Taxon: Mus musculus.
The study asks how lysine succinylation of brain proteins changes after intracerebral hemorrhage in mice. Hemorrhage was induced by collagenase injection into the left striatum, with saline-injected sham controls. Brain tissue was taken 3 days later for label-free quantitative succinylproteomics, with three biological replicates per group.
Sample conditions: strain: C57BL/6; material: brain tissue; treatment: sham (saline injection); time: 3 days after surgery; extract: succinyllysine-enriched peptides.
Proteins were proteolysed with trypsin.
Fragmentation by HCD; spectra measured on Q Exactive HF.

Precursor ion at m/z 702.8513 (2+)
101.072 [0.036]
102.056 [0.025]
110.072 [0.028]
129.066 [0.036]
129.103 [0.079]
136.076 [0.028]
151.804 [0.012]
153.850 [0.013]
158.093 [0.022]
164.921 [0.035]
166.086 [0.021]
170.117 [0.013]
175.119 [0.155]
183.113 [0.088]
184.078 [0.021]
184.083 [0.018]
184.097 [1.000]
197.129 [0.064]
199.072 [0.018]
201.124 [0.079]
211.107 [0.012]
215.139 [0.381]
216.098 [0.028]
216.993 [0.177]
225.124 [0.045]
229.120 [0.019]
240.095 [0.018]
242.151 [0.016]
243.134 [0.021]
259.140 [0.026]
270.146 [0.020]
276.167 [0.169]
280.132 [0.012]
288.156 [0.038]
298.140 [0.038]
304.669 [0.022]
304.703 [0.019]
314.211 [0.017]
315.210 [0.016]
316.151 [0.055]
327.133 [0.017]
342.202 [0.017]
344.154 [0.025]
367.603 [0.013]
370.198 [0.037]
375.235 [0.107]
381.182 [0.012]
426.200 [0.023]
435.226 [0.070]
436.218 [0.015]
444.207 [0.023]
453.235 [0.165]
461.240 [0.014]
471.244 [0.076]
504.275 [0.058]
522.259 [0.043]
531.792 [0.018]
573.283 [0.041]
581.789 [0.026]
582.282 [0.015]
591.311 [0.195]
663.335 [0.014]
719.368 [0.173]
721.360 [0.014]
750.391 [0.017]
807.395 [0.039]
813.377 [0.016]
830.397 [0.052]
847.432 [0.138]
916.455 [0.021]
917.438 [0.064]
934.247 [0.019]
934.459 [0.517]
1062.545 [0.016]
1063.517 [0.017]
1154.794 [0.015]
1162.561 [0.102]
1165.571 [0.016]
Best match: EIK(+100.02)SQQSEVTR (99%)
PTMs: succinylation on K3 | Calculated monoisotopic mass: 1403.6892 Da | Error: -0.8 ppm | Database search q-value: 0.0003 | From protein: SH3 domain-binding glutamic acid-rich-like protein 3 (Sh3bgrl3, Q91VW3) | Protein's organism: Mus musculus | Precursor neutral mass: 1403.688 Da
Ions assigned: y8 = 934.46, a2 = 215.14, y5 = 591.31, y6 = 719.37, y2 = 276.17, b3-H2O = 453.24, y1 = 175.12, y7 = 847.43, y3 = 375.24, y9 = 1162.56, int(VT-H2O) = 183.11, int(VT) = 201.12, b3 = 471.24, y8-NH3 = 917.44, y4 = 504.28, int(K(+100.02)S) = 316.15, y7-NH3 = 830.40, b2-H2O = 225.12, int(K(+100.02)S-CO) = 288.16, int(K(+100.02)S-H2O) = 298.14, Imm-Q = 101.07, int(SQ) = 216.10, y9++ = 581.79, y2-NH3 = 259.14, int(SQQ) = 344.15, a1 = 102.06, int(K(+100.02)SQ-H2O) = 426.20, int(K(+100.02)SQ) = 444.21, y1-NH3 = 158.09, y8-H2O = 916.46, b2 = 243.13, int(EV) = 229.12, int(IK(+100.02)) = 342.20, int(EV-H2O) = 211.11